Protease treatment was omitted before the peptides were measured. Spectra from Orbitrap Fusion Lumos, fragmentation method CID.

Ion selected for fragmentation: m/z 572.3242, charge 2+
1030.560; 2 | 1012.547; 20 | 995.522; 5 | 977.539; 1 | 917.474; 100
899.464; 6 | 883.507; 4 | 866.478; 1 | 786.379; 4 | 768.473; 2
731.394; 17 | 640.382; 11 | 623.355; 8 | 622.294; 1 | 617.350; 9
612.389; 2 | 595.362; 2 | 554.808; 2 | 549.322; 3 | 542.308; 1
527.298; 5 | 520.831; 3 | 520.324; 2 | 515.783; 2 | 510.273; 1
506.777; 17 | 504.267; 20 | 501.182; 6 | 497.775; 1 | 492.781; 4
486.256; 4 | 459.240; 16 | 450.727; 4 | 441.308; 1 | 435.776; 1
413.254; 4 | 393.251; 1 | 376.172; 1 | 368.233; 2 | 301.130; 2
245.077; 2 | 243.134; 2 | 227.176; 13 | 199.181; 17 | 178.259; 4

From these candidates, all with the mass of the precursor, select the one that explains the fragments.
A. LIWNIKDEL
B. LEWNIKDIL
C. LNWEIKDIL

A: LIWNIKDEL. Matched b and y ions by option: 16 for A, 6 for B and 5 for C.

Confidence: near certain, 99%
Assigned peaks: 376.172 is y3 +DEL | 504.267 is y4 +K | 617.350 is y5 +I | 731.394 is y6 +N | 917.474 is y7 +W | 459.240 is y7 2+ | 1030.560 is y8 +I | 515.783 is y8 2+ | 227.176 is b2 +LI | 413.254 is b3 +W | 527.298 is b4 +N | 640.382 is b5 +I | 768.473 is b6 +K | 883.507 is b7 +D | 1012.547 is b8 +E | 506.777 is b8 2+ | 243.134 is y2-H2O | 486.256 is y4-H2O | 899.464 is y7-H2O | 450.727 is y7-NH3 2+ | 510.273 is b4-NH3 | 623.355 is b5-NH3 | 866.478 is b7-NH3 | 995.522 is b8-NH3 | 497.775 is b8-H2O 2+ | 199.181 is a2 | 612.389 is a5 | 245.077 is internal DE | 301.130 is internal WN | 542.308 is internal WNIK